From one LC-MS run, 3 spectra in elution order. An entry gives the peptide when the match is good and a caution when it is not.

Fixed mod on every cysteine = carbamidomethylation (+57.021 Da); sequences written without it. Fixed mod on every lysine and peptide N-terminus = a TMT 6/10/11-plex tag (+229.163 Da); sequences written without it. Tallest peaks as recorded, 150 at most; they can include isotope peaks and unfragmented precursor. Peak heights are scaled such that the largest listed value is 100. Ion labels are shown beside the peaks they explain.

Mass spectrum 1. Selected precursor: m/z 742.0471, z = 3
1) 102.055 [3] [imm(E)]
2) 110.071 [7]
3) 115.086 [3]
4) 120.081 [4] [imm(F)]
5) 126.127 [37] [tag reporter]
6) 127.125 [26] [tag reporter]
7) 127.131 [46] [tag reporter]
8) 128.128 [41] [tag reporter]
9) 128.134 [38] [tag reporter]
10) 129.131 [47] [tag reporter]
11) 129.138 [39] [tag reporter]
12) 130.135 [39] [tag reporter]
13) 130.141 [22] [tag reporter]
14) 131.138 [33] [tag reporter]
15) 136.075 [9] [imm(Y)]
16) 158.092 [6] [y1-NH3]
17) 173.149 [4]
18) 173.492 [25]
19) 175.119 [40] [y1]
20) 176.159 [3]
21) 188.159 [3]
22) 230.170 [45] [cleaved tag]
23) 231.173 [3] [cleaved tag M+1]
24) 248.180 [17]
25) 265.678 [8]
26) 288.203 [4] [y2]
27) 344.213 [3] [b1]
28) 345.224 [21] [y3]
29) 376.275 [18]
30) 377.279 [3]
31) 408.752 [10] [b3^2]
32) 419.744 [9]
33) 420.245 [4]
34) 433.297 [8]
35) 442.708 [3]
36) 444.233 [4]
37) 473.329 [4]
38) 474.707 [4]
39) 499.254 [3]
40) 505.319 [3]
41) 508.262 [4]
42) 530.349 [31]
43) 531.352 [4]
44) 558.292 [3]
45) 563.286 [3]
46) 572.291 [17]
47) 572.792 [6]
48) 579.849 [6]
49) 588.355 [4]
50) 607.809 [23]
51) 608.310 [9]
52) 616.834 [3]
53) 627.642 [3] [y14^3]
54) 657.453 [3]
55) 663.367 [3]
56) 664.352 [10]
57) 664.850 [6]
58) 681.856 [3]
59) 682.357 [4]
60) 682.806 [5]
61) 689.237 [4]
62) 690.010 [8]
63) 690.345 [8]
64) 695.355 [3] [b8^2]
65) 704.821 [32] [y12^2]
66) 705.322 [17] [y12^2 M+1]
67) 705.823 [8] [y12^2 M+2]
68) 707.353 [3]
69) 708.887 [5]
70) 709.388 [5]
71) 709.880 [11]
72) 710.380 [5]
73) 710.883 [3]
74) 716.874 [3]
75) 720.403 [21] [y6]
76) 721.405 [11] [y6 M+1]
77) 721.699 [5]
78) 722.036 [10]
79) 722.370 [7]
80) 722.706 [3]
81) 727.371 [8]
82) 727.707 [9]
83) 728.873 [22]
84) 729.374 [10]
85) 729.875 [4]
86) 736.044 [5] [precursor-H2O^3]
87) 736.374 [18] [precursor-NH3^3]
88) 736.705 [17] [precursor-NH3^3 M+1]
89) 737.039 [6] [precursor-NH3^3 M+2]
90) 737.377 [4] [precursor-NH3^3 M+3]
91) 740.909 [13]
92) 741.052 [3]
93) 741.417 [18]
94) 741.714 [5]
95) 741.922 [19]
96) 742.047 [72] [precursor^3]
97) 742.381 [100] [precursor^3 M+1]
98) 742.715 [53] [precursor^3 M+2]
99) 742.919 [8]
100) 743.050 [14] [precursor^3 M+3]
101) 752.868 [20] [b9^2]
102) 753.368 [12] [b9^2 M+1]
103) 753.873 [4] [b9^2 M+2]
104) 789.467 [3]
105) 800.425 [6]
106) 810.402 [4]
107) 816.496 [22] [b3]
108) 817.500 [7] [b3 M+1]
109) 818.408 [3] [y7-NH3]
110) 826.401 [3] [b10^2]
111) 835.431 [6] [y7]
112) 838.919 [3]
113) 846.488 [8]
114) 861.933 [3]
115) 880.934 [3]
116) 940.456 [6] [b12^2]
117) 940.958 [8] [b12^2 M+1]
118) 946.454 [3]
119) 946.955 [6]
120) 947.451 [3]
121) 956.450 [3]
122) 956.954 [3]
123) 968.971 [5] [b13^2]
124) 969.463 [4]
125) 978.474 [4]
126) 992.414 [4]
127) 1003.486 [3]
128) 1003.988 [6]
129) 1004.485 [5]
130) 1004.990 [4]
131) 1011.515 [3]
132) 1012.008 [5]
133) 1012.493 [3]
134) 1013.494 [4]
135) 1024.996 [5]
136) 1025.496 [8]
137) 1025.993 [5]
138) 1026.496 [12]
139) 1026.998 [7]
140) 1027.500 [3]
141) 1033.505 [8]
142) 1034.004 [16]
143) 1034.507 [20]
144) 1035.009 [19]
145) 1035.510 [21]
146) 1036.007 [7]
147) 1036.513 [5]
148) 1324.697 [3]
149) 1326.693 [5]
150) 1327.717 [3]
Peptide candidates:
1. NKDTGTYEDFVEGLR + a sodium ion in place of a proton (+21.982 Da) (site open) - 0.90
Observed mass: 2223.119 Da

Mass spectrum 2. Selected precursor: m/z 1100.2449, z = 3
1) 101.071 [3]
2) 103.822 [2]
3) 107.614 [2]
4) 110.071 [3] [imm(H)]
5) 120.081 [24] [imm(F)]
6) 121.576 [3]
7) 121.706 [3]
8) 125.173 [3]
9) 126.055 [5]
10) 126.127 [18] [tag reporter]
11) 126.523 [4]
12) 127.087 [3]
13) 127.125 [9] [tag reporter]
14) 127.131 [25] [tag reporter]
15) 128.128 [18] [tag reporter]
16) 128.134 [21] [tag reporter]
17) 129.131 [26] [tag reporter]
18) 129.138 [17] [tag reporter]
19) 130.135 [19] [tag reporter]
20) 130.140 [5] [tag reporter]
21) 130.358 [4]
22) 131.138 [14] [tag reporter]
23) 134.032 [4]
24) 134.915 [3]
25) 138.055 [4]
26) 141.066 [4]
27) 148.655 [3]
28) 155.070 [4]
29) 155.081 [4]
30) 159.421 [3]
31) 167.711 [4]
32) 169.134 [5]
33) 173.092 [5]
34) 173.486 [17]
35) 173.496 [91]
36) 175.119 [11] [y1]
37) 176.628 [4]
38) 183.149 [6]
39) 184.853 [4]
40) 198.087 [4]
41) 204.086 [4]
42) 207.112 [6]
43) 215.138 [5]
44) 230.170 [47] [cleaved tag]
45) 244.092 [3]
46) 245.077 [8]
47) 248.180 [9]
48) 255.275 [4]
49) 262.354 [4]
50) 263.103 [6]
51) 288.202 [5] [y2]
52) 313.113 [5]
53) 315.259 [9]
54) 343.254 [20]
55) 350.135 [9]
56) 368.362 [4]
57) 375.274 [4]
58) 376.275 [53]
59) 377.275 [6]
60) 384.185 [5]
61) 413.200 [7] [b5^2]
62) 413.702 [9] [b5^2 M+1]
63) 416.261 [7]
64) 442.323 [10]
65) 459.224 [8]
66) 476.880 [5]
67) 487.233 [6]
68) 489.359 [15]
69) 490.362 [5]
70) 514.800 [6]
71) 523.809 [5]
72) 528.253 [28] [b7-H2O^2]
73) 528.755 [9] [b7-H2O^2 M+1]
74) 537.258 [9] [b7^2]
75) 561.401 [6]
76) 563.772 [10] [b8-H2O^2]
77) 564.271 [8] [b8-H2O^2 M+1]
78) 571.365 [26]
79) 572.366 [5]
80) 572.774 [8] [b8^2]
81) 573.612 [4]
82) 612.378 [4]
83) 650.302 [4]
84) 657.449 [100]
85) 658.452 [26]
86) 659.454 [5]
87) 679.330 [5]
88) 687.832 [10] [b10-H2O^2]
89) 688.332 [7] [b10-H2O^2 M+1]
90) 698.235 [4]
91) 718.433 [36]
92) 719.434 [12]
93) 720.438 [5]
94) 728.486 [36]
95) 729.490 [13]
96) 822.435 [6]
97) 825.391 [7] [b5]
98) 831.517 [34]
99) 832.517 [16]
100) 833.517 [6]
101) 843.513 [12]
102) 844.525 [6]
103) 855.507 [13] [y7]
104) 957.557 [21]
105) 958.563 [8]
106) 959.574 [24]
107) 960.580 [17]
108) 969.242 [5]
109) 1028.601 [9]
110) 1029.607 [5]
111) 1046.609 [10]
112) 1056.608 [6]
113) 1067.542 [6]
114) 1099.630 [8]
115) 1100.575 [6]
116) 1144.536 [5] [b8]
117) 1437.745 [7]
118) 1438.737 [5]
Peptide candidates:
1. HEEEAFTAFTLVPEDTPLSVPYPPLLR picked at isotope +1 - 0.35
2. another sequence or form - 0.65
Observed mass: 3297.713 Da (M+1 peak)

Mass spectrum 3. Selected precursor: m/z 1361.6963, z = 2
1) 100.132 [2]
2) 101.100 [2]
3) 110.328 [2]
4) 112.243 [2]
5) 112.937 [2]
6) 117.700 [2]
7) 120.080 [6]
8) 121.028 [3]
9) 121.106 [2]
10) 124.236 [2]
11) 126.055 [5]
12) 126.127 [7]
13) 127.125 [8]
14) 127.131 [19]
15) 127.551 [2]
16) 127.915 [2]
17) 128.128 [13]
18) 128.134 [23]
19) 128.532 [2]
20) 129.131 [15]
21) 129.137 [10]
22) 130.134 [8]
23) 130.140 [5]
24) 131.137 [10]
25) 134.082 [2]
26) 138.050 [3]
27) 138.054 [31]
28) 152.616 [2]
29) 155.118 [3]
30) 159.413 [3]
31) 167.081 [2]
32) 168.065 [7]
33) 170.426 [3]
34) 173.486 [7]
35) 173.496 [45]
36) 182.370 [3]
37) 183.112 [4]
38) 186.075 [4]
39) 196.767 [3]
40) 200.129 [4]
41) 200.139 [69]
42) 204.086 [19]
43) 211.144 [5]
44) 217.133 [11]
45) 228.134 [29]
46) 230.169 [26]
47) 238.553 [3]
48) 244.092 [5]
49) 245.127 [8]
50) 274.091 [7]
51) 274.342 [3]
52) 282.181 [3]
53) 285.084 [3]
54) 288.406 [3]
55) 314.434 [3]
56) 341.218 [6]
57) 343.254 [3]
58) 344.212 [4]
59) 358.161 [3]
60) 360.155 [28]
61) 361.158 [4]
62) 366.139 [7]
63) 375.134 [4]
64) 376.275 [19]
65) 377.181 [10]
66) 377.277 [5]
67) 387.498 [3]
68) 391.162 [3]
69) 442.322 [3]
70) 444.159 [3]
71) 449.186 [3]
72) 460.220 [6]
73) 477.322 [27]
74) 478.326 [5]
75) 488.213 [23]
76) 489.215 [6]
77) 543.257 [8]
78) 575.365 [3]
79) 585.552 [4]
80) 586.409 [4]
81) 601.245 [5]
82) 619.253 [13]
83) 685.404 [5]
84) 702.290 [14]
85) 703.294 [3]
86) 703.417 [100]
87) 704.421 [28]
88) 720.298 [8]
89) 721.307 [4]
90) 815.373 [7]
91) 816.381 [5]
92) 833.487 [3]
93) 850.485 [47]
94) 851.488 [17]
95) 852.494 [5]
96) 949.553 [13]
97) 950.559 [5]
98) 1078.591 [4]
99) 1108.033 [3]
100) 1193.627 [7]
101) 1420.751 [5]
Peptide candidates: not identified
Observed mass: 2721.378 Da

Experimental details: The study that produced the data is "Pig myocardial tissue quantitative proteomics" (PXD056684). The sample was obtained from Sus scrofa domesticus. The proteins underwent trypsin digestion. MS instrument: Orbitrap Fusion | fragmentation: HCD.